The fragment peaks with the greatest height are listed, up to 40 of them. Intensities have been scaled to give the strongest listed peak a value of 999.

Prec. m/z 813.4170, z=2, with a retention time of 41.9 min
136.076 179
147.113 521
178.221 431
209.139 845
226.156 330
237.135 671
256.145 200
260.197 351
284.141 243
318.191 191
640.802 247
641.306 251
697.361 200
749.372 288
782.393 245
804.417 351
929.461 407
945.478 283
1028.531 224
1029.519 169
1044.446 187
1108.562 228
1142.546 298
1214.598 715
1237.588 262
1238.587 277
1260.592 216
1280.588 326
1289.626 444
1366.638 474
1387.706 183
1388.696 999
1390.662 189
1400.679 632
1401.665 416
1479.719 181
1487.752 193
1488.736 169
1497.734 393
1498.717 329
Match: no confident match
Neutral mass: 1624.819 Da

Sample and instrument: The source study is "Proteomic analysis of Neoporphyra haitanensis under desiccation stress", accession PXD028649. The sample under study is from Pyropia haitanensis. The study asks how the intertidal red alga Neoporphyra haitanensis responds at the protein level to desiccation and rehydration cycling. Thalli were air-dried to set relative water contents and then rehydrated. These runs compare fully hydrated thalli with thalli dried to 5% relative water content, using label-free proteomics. The sample: material: thalli; treatment: hydrated (control). Peptides were generated by digestion with trypsin. Instrument = Orbitrap Fusion Lumos; fragmentation = HCD.